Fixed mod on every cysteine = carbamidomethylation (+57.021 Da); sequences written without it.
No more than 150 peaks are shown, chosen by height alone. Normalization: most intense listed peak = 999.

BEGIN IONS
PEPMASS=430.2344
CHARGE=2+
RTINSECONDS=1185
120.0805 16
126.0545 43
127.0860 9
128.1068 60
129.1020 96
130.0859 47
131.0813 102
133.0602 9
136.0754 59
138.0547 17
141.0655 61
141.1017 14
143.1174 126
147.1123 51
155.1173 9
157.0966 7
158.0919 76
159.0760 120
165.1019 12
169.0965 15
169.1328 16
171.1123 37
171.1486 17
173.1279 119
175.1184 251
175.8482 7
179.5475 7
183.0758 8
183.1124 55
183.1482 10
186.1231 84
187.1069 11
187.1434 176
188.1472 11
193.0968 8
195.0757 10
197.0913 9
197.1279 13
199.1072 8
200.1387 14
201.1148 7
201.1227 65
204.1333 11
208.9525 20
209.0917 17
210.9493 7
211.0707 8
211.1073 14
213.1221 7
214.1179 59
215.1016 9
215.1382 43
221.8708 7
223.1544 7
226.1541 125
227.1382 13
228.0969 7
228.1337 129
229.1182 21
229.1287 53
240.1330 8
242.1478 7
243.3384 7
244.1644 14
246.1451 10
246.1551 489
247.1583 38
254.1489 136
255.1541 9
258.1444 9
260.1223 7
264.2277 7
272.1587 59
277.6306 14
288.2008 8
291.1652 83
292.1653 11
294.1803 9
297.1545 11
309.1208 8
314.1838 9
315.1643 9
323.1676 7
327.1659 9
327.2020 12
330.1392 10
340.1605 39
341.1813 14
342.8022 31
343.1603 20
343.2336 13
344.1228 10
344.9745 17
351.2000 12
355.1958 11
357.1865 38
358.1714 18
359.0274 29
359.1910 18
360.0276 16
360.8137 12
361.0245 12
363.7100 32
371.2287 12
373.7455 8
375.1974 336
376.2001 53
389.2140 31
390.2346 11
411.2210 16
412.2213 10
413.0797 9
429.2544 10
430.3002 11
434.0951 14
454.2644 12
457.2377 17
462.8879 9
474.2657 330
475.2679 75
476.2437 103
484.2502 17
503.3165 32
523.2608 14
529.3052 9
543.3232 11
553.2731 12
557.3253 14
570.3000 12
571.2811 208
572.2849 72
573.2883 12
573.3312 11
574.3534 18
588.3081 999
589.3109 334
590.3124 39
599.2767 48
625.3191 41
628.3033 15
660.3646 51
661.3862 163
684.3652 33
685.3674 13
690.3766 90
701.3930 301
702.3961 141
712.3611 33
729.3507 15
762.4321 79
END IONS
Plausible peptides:
* GTINVEAR - confident
Mods: none
Share of listed intensity explained: 66%
Bonds covered: 6 of 7
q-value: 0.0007
Organism: Saccharomyces cerevisiae
Identified fragments:
588.3081 → y5
246.1551 → y2
375.1974 → y3
589.3109 → y5 iso1
474.2657 → y4
701.3930 → y6
175.1184 → y1
571.2811 → y5-NH3
187.1434 → internal TI-CO
702.3961 → y6 iso1
254.1489 → b3-H2O
228.1337 → internal IN
159.0760 → b2
131.0813 → a2
186.1231 → internal NV-CO
158.0919 → y1-NH3
475.2679 → y4 iso1
572.2849 → y5-NH3 iso1
201.1227 → internal VE-CO
141.0655 → b2-H2O
272.1587 → b3
214.1179 → internal NV
376.2001 → y3 iso1
229.1287 → y2-NH3
215.1382 → internal TI
590.3124 → y5 iso2
247.1583 → y2 iso1
357.1865 → y3-H2O
684.3652 → y6-NH3
229.1182 → internal VE
343.1603 → internal NVE
358.1714 → y3-NH3
457.2377 → y4-NH3
200.1387 → internal IN-CO
244.1644 → a3
211.1073 → internal VE-H2O
197.1279 → internal TI-H2O
685.3674 → y6-NH3 iso1
573.2883 → y5-NH3 iso2
327.2020 → internal INV
570.3000 → y5-H2O
351.2000 → y6++
188.1472 → internal TI-CO iso1
255.1541 → b3-H2O iso1

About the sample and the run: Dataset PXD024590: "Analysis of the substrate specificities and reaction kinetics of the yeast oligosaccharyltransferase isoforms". The sample was sourced from Saccharomyces cerevisiae. Recorded for this sample: strain: BY4742 derivative; material: purified oligosaccharyltransferase complex; genotype: OST3 complex only (ost6 deletion, OST3 overexpression, OST4-1D4 tag); extract: tryptic peptides, EndoH deglycosylated. Peptides were produced with trypsin as the protease. The instrument in this experiment was Q Exactive; ions were fragmented by HCD.